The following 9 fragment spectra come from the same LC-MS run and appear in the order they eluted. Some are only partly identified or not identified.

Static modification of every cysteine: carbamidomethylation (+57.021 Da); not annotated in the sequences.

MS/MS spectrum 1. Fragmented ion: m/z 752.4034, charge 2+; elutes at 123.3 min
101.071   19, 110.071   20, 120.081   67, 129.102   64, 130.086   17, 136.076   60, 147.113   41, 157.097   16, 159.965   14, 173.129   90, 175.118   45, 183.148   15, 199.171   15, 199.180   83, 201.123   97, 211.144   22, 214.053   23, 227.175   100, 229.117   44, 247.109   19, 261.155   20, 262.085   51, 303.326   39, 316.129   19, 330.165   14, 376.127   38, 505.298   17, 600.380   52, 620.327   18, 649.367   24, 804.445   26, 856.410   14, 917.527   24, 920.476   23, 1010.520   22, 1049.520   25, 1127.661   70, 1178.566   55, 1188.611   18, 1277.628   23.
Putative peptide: M(ox)NNPILAIDIGSTK as its M+1 isotope, probability 90%
Modified residues: oxidation on M1
Formula: C64H111N17O22S
Explained intensity: 25%
Bond coverage: 7 of 13
Residues whose order the peaks leave open: M1-N2, P4-I5, A7-I8, I10-T13
Annotation: {"129.102": "y1-H2O", "130.086": "y1-NH3", "147.113": "y1", "262.085": "b2", "376.127": "b3", "505.298": "y5", "620.327": "y6", "804.445": "y8", "917.527": "y9", "1127.661": "y11"}

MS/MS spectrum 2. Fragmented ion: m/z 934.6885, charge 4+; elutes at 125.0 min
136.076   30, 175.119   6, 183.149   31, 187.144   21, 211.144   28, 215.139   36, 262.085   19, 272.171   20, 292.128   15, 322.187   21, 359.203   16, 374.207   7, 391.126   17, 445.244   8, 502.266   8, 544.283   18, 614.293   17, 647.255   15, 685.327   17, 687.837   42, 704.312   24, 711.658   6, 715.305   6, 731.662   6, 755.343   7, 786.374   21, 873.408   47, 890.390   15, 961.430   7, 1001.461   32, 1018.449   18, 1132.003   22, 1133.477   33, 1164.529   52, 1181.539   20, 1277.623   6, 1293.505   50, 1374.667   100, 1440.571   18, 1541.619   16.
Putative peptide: MN(deam)EQTLAIHAGYEKDAQGTMAVPIYQSTAYEFR as its M+1 isotope, probability 65%; else MNEQTLAIHAGYEKDAQ(deam)GTMAVPIYQSTAYEFR as its M+1 isotope, probability 10%; else MNEQ(deam)TLAIHAGYEKDAQGTMAVPIYQSTAYEFR as its M+1 isotope, probability 10%; else MNEQTLAIHAGYEKDAQGTMAVPIYQSTAYEFR as its M+2 isotope, probability 5%
Annotation (first sequence): {"136.076": "imm. Y", "175.119": "y1", "183.149": "PI-CO internal", "187.144": "TL-CO internal", "211.144": "PI internal", "215.139": "TL internal", "292.128": "YQ internal", "322.187": "y2", "374.207": "PIY internal", "502.266": "PIYQ internal", "614.293": "y4", "685.327": "y5", "687.837": "y11²⁺", "786.374": "y6", "873.408": "y7", "1001.461": "y8", "1164.529": "y9", "1277.623": "y10", "1374.667": "y11"}

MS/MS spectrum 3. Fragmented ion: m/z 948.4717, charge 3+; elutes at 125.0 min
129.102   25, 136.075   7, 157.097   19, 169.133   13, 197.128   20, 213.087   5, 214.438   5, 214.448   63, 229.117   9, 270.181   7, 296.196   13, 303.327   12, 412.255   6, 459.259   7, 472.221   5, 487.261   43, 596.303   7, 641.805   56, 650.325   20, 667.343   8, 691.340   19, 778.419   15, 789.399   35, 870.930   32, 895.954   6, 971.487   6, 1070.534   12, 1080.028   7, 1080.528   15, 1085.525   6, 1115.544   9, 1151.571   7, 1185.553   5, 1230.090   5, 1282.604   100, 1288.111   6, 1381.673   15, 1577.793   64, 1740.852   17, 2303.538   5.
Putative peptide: GVLN(deam)GTAAAM(ox)TVYPVVPDYEKYPGTGR, probability 90%
Modified residues: deamidation on N4 and oxidation on M10
Formula: C127H195N31O41S
Error: +3.0 ppm
Explained intensity: 84%
Bond coverage: 14 of 26
Residues whose order the peaks leave open: G1-V2, G5-A7, A9-V12, P14-V15, Y19-E20, P23-R27
Annotation: {"129.102": "a2", "136.075": "imm. Y", "157.097": "b2", "169.133": "PV-CO internal", "197.128": "PV internal", "213.087": "PD internal", "229.117": "LN(deam) internal", "270.181": "b3", "296.196": "PVV internal", "459.259": "VYPV internal", "487.261": "y5", "596.303": "b7-H2O", "641.805": "y11²⁺", "650.325": "y6", "667.343": "b8-H2O", "691.340": "y12²⁺", "778.419": "y7", "789.399": "y14²⁺", "870.930": "y15²⁺", "1070.534": "y9", "1080.028": "y19²⁺", "1080.528": "y19²⁺ M+1", "1085.525": "b12-H2O", "1115.544": "y20²⁺", "1185.553": "y10", "1230.090": "y23²⁺", "1282.604": "y11", "1381.673": "y12", "1577.793": "y14", "1740.852": "y15"}

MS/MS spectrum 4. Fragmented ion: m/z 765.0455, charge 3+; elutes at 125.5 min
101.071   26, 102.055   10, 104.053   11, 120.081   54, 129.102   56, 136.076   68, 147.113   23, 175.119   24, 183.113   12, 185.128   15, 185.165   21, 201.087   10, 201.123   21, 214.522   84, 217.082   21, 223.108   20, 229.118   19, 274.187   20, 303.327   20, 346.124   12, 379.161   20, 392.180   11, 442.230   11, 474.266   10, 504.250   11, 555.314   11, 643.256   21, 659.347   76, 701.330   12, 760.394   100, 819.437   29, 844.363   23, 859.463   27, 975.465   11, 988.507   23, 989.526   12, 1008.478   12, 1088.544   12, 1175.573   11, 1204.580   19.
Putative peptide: ALLGGMM(ox)SPTISEEVTGQAEVR as its M+1 isotope, probability 55%; else ALLGGM(ox)MSPTISEEVTGQAEVR as its M+1 isotope, probability 40%
Annotation (first sequence): {"101.071": "imm. Q", "102.055": "imm. E", "104.053": "imm. M", "175.119": "y1", "185.128": "b2", "274.187": "y2", "346.124": "SEE internal", "474.266": "y4", "659.347": "y6", "760.394": "y7", "859.463": "y8", "975.465": "b10", "988.507": "y9", "1088.544": "b11", "1175.573": "b12", "1204.580": "y11"}

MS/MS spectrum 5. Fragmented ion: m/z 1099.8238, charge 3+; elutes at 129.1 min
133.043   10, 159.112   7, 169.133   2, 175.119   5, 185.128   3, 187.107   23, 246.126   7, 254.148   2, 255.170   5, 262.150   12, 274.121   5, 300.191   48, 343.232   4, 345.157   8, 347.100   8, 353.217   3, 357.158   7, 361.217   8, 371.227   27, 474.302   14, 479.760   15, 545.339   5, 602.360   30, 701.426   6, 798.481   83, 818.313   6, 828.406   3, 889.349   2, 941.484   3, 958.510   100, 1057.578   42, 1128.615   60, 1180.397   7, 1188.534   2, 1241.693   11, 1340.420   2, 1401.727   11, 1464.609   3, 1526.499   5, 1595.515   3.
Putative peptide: SVIAPSN(deam)GTGSTDCSDCGECIAVCPVGALVSR, probability 90%
Modified residues: deamidation on N7
Formula: C131H217N39O52S4
Error: +2.4 ppm
Explained intensity: 94%
Bond coverage: 18 of 31
Residues whose order the peaks leave open: S1-V2, P5-T9, G10-D13, C14-E19
Annotation: {"133.043": "imm. C(cam)", "159.112": "a2", "175.119": "y1", "185.128": "IA internal", "187.107": "b2", "246.126": "CI-CO internal", "254.148": "PVG internal", "262.150": "y2", "274.121": "CI internal", "300.191": "b3", "343.232": "a4", "345.157": "CIA internal", "347.100": "CGE internal", "353.217": "b4-H2O", "357.158": "VCP internal", "361.217": "y3", "371.227": "b4", "474.302": "y4", "479.760": "y9²⁺", "545.339": "y5", "602.360": "y6", "701.426": "y7", "798.481": "y8", "828.406": "b9", "941.484": "y9-NH3", "958.510": "y9", "1057.578": "y10", "1128.615": "y11", "1188.534": "b13", "1241.693": "y12", "1401.727": "y13"}

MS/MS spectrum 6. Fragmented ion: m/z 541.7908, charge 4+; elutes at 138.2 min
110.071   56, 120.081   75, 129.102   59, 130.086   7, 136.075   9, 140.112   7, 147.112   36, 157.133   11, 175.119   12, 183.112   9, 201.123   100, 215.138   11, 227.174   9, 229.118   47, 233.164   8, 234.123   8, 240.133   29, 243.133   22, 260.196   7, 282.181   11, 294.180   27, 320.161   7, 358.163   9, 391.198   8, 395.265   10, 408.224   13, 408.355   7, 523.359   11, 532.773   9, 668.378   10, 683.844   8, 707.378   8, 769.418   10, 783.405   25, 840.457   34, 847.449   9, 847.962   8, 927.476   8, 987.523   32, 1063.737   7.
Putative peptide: IN(deam)IEQIEAQHFATFLNFK, probability 80%; else INIEQIEAQHFATFLNFK as its M+1 isotope, probability 10%
Annotation (first sequence): {"110.071": "imm. H", "120.081": "imm. F", "129.102": "y1-H2O", "130.086": "y1-NH3", "147.112": "y1", "201.123": "a2", "215.138": "IE-CO internal", "229.118": "b2", "243.133": "IE internal", "294.180": "y2", "320.161": "FAT internal", "358.163": "N(deam)IE internal", "391.198": "y3-NH3", "408.224": "y3", "668.378": "y5", "769.418": "y6", "783.405": "y13²⁺", "840.457": "y7", "847.449": "y14²⁺", "987.523": "y8"}

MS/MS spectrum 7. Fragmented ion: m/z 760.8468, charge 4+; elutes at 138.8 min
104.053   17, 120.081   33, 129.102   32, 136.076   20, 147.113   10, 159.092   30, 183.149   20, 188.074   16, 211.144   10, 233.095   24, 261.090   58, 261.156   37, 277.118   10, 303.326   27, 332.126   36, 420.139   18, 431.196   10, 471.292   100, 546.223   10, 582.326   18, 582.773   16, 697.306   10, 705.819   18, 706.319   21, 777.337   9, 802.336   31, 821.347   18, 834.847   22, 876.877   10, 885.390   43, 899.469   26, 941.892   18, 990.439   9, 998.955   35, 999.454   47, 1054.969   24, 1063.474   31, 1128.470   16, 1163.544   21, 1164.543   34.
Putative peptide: MEAVDAGQIEGGLPFDGSSIENWQPINK, carrying a calcium ion in place of two protons (+37.947 Da) at an undetermined site, probability 40%
Annotation: {"104.053": "imm. M", "120.081": "imm. F", "129.102": "y1-H2O", "147.113": "y1", "159.092": "imm. W", "183.149": "LP-CO internal", "211.144": "LP internal", "233.095": "a2", "261.090": "b2", "261.156": "y2", "332.126": "b3", "431.196": "b4", "471.292": "y4", "546.223": "b5", "582.326": "y5-NH3", "802.336": "b8", "876.877": "y15-NH3²⁺", "885.390": "y15²⁺", "899.469": "y7", "990.439": "y18-NH3²⁺", "998.955": "y18²⁺", "999.454": "y18²⁺ M+1", "1054.969": "y19-NH3²⁺", "1063.474": "y19²⁺"}

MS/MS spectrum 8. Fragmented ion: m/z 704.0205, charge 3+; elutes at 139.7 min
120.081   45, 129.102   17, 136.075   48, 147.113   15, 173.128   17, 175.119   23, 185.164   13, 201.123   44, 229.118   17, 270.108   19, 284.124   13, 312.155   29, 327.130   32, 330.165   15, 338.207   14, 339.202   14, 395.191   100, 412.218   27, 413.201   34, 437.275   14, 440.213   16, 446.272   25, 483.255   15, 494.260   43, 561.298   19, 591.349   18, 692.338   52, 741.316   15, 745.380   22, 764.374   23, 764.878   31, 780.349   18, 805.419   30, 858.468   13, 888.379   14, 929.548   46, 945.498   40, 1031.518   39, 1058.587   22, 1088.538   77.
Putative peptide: QGDPGASQFYLSLDDNLLR as its M+1 isotope, probability 90%
Modified residues: none
Formula: C92H141N25O32
Explained intensity: 26%
Bond coverage: 7 of 18
Residues whose order the peaks leave open: Q1-Q8, D14-L18
Annotation: {"120.081": "imm. F", "136.075": "imm. Y", "175.119": "y1", "270.108": "GDP internal", "327.130": "GDPG internal", "741.316": "b8", "745.380": "y6", "858.468": "y7", "888.379": "b9", "945.498": "y8", "1058.587": "y9"}

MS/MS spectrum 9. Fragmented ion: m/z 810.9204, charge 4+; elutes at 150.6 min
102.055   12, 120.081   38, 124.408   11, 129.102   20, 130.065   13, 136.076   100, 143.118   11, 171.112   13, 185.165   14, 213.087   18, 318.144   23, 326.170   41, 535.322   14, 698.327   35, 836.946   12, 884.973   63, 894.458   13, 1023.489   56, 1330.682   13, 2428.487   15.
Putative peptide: NITHTMPVEYATLPDLLCSANLHILFQK as its M+1 isotope, probability 60%
Annotation: {"102.055": "imm. E", "120.081": "imm. F", "129.102": "y1-H2O", "136.076": "imm. Y", "213.087": "PD internal", "326.170": "PVE internal", "535.322": "y4", "698.327": "b6", "884.973": "y15²⁺", "1023.489": "b9", "1330.682": "y11"}

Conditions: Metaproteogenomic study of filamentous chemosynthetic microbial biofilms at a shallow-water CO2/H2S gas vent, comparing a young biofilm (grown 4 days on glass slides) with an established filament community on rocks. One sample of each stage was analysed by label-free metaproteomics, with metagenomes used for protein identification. Proteins extracted in Laemmli buffer with DTT, sonication, 95 °C, then urea; SDS-PAGE in-gel tryptic digest; label-free nanoLC-MS/MS on C18 with Q Exactive HF, data-dependent top-20 HCD; X!Tandem search against metagenomes. Experimental condition: organism: microbial mat metagenome (Epsilon- and Gammaproteobacteria); material: filamentous microbial biofilm; setting: shallow-water marine gas vent, about 3 m depth; extract: total protein, Laemmli buffer and urea, in-gel trypsin digest; method: label-free nanoLC-MS/MS, C18, Q Exactive HF, data-dependent acquisition. The digesting enzyme was trypsin.